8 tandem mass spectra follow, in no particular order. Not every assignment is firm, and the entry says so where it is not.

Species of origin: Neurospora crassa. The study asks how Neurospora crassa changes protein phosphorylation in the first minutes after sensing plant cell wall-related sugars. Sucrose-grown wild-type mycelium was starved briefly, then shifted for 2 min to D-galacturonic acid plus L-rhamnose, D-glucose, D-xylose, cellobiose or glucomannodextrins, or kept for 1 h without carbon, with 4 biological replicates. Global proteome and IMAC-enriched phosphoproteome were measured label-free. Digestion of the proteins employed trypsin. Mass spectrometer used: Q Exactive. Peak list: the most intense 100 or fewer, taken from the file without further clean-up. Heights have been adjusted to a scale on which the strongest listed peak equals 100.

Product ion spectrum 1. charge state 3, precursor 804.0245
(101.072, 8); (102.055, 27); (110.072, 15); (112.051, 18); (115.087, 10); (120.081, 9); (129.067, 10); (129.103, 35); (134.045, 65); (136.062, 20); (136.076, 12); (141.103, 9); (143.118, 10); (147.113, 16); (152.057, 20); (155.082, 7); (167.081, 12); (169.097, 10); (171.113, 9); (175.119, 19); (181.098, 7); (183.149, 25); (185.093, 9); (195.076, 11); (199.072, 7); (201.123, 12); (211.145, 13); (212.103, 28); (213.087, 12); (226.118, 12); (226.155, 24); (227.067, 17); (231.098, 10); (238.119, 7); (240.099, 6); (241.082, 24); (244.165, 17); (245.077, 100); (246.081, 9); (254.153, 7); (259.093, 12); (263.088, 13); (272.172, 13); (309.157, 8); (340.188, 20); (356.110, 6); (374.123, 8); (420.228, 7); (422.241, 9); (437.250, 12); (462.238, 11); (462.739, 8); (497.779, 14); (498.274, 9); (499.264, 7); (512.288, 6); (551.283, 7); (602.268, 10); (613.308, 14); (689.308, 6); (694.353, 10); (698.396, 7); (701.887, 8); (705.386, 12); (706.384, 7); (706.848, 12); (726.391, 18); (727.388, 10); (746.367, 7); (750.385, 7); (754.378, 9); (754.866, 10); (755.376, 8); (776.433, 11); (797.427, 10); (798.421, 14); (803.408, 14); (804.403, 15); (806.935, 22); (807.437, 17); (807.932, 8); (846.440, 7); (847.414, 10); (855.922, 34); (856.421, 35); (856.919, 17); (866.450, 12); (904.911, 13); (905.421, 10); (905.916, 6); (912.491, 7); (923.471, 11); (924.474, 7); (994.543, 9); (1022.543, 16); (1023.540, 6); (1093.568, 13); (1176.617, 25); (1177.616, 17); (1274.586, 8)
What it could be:
1) REVNGGLAS(+79.97)GVAT(+79.97)PKPNPLEED	99%
Calculated mass: 2409.0615 Da | Bond coverage: 7 of 21
What each peak is: 102.055 = imm E; 134.045 = y1; 245.077 = y2-H2O; 246.081 = y2-H2O M+1; 263.088 = y2; 309.157 = int. PNP; 340.188 = int. PLE; 374.123 = y3-H2O; 422.241 = int. PNPL; 437.250 = int. PKPN; 462.238 = b10-H3PO4++; 462.739 = b10-H3PO4++ M+1; 499.264 = b4; 551.283 = int. PNPLE; 602.268 = y5; 613.308 = b6; 698.396 = a7; 726.391 = b7; 727.388 = b7 M+1; 797.427 = b8; 855.922 = b17-H3PO4++; 856.421 = b17-H3PO4++ M+1; 856.919 = b17-H3PO4++ M+2; 866.450 = b9-H3PO4; 904.911 = b17++; 923.471 = b10-H3PO4; 924.474 = b10-H3PO4 M+1; 1022.543 = b11-H3PO4; 1023.540 = b11-H3PO4 M+1; 1093.568 = b12-H3PO4; 1274.586 = b13-H3PO4

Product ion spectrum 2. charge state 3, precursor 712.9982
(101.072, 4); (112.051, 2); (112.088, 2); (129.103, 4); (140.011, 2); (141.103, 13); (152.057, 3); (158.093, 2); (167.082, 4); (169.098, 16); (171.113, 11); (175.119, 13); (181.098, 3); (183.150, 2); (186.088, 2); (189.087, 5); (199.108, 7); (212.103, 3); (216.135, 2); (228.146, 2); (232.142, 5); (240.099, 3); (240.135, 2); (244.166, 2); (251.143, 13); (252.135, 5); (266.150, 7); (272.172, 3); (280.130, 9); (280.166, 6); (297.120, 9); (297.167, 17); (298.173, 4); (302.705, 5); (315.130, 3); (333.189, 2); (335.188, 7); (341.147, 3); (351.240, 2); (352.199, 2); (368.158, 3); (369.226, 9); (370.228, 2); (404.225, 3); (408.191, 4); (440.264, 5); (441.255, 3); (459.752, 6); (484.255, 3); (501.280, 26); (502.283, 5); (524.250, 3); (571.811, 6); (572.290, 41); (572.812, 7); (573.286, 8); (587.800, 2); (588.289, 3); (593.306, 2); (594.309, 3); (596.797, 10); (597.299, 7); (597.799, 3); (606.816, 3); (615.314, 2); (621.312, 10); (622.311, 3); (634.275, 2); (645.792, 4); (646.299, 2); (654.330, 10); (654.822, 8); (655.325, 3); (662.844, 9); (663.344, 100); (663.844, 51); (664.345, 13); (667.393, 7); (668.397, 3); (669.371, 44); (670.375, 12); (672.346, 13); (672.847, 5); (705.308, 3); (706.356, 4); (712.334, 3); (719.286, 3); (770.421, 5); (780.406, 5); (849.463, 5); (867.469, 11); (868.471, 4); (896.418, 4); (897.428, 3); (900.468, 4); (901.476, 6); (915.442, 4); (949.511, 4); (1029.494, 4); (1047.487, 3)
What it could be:
1) TSSPLSKTDS(+79.97)DAPTPAPAASR	55%
2) TSSPLSKT(+79.97)DSDAPTPAPAASR	20%
3) TSS(+79.97)PLSKTDSDAPTPAPAASR	20%
4) TSSPLS(+79.97)KTDSDAPTPAPAASR	5%
The site of the modification is ambiguous.
What each peak is, assuming the first: 112.088 = imm R-NH3; 158.093 = y1-NH3; 175.119 = y1; 189.087 = b2; 240.135 = int. APA; 251.143 = y5++; 266.150 = int. PAP; 333.189 = y3; 335.188 = y7++; 404.225 = y4; 484.255 = y5-NH3; 501.280 = y5; 502.283 = y5 M+1; 573.286 = b6; 669.371 = y7; 670.375 = y7 M+1; 770.421 = y8; 849.463 = y9-H2O; 867.469 = y9; 868.471 = y9 M+1

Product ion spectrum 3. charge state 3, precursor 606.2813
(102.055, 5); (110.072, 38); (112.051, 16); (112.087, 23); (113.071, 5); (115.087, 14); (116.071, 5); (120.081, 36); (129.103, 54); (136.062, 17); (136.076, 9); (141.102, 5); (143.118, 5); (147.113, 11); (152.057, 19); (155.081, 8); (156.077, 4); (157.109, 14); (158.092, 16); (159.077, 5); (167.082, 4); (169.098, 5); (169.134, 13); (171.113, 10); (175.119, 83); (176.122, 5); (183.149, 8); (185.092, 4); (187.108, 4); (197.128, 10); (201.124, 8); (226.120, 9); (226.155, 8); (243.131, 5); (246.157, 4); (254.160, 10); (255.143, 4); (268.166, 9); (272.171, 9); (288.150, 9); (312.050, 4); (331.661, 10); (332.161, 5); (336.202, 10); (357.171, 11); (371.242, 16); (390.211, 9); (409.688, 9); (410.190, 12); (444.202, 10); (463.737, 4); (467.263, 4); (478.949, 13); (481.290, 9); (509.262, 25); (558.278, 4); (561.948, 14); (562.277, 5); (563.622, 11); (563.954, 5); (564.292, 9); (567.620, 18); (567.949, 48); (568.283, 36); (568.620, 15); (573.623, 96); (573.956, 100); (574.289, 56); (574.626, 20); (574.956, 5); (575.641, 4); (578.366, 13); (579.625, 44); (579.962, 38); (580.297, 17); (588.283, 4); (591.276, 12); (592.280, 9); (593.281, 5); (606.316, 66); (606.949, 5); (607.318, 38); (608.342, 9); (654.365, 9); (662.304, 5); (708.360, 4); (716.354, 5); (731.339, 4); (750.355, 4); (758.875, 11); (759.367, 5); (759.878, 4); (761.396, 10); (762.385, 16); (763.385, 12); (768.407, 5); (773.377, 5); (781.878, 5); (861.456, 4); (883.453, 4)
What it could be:
1) RMS(+79.97)SFASANNGSRPVR	55%
2) RMSS(+79.97)FASANNGSRPVR	40%
The site of the modification is ambiguous.
What each peak is, assuming the first: 112.087 = imm R-NH3; 120.081 = imm F; 157.109 = y1-H2O; 158.092 = y1-NH3; 175.119 = y1; 176.122 = y1 M+1; 288.150 = b2; 331.661 = b6-H3PO4++; 332.161 = b6-H3PO4++ M+1; 336.202 = y6++; 357.171 = b3-H3PO4; 371.242 = y3; 444.202 = b4-H3PO4; 573.623 = parent-H3PO4+++; 573.956 = parent-H3PO4+++ M+1; 574.289 = parent-H3PO4+++ M+2; 574.626 = parent-H3PO4+++ M+3; 591.276 = b5-H3PO4; 592.280 = b5-H3PO4 M+1; 593.281 = b5-H3PO4 M+2; 654.365 = y6-NH3; 662.304 = b6-H3PO4; 716.354 = y14-H3PO4++; 768.407 = y7-NH3; 781.878 = y15-H3PO4++

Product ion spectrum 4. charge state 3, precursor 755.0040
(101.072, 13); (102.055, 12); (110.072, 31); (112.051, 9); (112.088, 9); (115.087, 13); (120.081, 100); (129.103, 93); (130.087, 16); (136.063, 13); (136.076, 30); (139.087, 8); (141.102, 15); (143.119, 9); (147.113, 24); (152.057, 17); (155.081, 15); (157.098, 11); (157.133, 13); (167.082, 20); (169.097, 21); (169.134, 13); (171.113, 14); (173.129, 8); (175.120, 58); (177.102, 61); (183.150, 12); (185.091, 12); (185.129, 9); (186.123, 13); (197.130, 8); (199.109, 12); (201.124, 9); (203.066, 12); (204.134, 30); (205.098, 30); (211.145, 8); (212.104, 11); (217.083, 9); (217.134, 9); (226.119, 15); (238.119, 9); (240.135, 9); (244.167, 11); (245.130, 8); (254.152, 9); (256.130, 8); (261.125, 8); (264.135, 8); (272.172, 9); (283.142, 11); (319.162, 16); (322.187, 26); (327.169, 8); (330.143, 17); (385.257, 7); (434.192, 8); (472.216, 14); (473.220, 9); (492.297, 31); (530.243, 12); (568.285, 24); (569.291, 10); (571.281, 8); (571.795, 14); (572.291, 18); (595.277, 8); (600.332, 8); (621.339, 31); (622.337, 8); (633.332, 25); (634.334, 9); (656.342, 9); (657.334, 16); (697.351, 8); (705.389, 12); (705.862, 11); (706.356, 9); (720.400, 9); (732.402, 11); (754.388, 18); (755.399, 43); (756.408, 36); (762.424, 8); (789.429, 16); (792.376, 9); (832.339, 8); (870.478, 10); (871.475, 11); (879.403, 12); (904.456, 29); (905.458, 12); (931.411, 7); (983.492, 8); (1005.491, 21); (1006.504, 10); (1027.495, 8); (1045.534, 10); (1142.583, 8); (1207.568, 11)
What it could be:
1) IAS(+79.97)NGGDRPGLEHSATSVDDGK	85%
Calculated mass: 2261.9914 Da | Bond coverage: 7 of 21
What each peak is: 102.055 = imm E; 110.072 = imm H; 112.088 = imm R-NH3; 129.103 = y1-H2O; 130.087 = y1-NH3; 147.113 = y1; 157.133 = a2; 185.129 = b2; 186.123 = y2-H2O; 204.134 = y2; 254.152 = b3-H3PO4; 319.162 = y3; 434.192 = y4; 792.376 = y8; 879.403 = y9

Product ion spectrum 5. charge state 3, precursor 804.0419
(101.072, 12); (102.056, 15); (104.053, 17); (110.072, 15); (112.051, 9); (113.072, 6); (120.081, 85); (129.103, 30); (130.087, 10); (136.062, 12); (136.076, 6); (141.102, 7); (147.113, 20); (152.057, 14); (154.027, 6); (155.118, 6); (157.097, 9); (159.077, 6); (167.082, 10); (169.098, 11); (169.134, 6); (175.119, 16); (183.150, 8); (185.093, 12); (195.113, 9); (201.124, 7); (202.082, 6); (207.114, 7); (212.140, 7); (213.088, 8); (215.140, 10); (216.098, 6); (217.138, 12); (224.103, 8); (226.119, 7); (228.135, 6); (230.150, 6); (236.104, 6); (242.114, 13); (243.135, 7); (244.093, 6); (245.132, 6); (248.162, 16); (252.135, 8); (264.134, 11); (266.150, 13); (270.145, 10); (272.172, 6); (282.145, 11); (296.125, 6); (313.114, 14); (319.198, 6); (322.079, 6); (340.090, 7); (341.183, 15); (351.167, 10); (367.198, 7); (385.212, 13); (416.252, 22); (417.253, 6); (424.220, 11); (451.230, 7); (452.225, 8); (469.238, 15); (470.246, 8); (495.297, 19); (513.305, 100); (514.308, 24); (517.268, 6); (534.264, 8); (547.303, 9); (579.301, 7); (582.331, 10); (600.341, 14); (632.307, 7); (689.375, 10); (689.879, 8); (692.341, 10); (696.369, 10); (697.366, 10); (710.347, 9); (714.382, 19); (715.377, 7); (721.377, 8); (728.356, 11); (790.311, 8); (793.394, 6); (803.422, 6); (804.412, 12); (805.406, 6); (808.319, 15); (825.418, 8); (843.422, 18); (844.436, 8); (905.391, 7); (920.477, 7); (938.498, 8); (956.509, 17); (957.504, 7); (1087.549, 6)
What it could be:
1) AST(+79.97)PDKQPPSSFMLENSPPATK	85%
2) AS(+79.97)TPDKQPPSSFMLENSPPATK	5%
The site of the modification is ambiguous.
Calculated mass: 2409.0923 Da | Bond coverage: 14 of 21
What each peak is, assuming the first: 101.072 = imm Q; 102.056 = imm E; 104.053 = imm M; 120.081 = imm F; 129.103 = y1-H2O; 130.087 = y1-NH3; 141.102 = int. PA-CO; 147.113 = y1; 157.097 = int. PS-CO; 159.077 = b2; 167.082 = int. PS-H2O; 169.098 = int. PA; 185.093 = int. PS; 195.113 = int. PP; 202.082 = int. NS; 213.088 = int. PD; 215.140 = int. LE-CO; 216.098 = int. EN-CO; 217.138 = int. ML-CO; 226.119 = int. QP; 230.150 = y2-H2O; 242.114 = b3-H3PO4; 243.135 = int. LE; 244.093 = int. EN; 245.132 = int. ML; 248.162 = y2; 252.135 = int. PAT-H2O; 264.134 = int. PPS-H2O; 266.150 = int. PPA; 270.145 = int. PAT; 282.145 = int. PPS; 319.198 = y3; 322.079 = b3-H2O; 340.090 = b3; 341.183 = int. PDK; 367.198 = int. PPAT; 416.252 = y4; 417.253 = y4 M+1; 495.297 = y5-H2O; 513.305 = y5; 514.308 = y5 M+1; 582.331 = y6-H2O; 600.341 = y6; 696.369 = y7-H2O; 710.347 = b7-H3PO4; 714.382 = y7; 790.311 = b7-H2O; 793.394 = y15-NH3++; 808.319 = b7; 825.418 = y8-H2O; 843.422 = y8; 905.391 = b8; 938.498 = y9-H2O; 956.509 = y9; 957.504 = y9 M+1; 1087.549 = y10

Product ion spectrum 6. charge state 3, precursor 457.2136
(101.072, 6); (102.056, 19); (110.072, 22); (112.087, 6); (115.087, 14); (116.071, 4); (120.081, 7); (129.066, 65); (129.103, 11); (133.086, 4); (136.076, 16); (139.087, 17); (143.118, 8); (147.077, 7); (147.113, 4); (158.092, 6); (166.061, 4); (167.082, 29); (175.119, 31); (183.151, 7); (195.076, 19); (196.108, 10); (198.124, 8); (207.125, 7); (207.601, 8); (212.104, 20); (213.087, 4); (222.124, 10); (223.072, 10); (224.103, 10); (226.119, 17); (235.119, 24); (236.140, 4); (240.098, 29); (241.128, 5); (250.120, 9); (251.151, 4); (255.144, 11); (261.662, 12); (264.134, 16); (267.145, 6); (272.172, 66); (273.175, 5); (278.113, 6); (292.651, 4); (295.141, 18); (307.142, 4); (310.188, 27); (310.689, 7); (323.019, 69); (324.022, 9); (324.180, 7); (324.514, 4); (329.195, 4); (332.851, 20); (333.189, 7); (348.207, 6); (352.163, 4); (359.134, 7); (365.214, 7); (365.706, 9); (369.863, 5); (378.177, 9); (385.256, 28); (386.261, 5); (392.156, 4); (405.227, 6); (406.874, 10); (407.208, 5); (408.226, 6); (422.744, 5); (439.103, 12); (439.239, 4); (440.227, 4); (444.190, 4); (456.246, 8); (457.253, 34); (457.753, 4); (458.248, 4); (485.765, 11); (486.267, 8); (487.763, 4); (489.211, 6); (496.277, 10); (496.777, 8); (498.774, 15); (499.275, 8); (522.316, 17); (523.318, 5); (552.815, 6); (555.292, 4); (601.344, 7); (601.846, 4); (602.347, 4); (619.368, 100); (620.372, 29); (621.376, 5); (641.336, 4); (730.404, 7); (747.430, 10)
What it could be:
1) EQTS(+79.97)PQPHIPR	80%
2) EQT(+79.97)SPQPHIPR	20%
The site of the modification is ambiguous.
What each peak is, assuming the first: 101.072 = imm Q; 102.056 = a1; 110.072 = imm H; 112.087 = imm R-NH3; 158.092 = y1-NH3; 175.119 = y1; 240.098 = b2-H2O; 255.144 = y2-NH3; 261.662 = y4++; 272.172 = y2; 273.175 = y2 M+1; 310.188 = y5++; 310.689 = y5++ M+1; 365.706 = y6-NH3++; 385.256 = y3; 386.261 = y3 M+1; 422.744 = y7++; 522.316 = y4; 523.318 = y4 M+1; 619.368 = y5; 620.372 = y5 M+1; 621.376 = y5 M+2; 730.404 = y6-NH3; 747.430 = y6

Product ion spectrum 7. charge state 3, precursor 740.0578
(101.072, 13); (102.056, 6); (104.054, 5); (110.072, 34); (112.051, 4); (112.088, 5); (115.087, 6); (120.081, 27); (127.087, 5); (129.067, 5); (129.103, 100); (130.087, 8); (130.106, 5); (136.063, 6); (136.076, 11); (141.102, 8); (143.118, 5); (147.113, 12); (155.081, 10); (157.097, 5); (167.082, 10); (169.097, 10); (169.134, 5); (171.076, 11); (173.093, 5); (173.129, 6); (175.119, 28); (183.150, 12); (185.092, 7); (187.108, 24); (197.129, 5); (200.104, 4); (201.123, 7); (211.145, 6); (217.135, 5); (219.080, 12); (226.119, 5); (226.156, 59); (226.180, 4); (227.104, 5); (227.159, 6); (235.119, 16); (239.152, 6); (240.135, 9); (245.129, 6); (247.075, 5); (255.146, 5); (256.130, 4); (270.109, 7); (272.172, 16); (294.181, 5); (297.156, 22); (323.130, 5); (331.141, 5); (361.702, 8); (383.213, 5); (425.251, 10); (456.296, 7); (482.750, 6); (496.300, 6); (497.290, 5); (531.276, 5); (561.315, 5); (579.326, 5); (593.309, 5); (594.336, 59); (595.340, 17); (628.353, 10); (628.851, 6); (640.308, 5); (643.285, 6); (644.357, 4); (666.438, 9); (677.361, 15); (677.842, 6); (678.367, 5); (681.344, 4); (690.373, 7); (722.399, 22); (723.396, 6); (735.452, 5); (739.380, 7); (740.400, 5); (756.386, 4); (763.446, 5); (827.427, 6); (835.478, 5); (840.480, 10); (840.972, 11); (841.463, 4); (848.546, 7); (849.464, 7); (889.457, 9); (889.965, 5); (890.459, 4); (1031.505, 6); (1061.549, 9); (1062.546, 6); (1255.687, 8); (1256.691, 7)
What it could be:
1) FPLPSLGADSSSLIS(+79.97)PLALPR	80%
What each peak is: 112.088 = imm R-NH3; 120.081 = imm F; 175.119 = y1; 217.135 = a2; 245.129 = b2; 255.146 = y2-NH3; 272.172 = y2; 456.296 = y4; 666.438 = y6; 735.452 = y7-H3PO4; 848.546 = y8-H3PO4

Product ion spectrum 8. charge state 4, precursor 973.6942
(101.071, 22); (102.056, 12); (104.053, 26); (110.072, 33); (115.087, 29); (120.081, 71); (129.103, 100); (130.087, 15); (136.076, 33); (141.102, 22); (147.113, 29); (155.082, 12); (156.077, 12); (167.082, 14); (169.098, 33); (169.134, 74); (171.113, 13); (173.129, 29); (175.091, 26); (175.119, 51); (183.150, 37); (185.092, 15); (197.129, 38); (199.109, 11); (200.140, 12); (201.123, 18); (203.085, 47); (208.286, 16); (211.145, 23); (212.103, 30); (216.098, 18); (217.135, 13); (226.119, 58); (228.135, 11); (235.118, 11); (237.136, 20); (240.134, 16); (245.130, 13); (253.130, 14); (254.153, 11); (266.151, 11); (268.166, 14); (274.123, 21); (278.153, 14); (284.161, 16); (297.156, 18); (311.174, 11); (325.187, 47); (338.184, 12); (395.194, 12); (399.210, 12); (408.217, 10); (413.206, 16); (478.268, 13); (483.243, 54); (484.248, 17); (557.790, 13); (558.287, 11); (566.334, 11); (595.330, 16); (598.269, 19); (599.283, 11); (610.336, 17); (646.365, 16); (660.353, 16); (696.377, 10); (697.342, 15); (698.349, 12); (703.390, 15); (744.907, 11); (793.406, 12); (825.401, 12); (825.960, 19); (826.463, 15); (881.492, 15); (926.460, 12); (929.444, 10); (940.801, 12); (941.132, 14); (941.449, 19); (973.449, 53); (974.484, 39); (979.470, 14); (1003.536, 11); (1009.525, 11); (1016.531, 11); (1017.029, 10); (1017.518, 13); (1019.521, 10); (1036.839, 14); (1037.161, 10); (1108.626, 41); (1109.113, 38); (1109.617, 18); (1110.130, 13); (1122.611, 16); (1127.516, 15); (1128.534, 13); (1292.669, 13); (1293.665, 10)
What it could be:
1) MAAPVSEPNLGGS(+79.97)PPRNHQAPVQDAYSNTQVDGHNR	55%
2) MAAPVS(+79.97)EPNLGGSPPRNHQAPVQDAYSNTQVDGHNR	20%
3) MAAPVSEPNLGGSPPRNHQAPVQDAY(+79.97)SNTQVDGHNR	15%
The site of the modification is ambiguous.
What each peak is, assuming the first: 101.071 = imm Q; 102.056 = imm E; 104.053 = imm M; 110.072 = imm H; 136.076 = imm Y; 175.091 = a2; 175.119 = y1; 203.085 = b2; 274.123 = b3; 413.206 = y7++; 483.243 = y4; 484.248 = y4 M+1; 598.269 = y5; 697.342 = y6; 698.349 = y6 M+1; 825.401 = y7; 926.460 = y8; 1127.516 = y10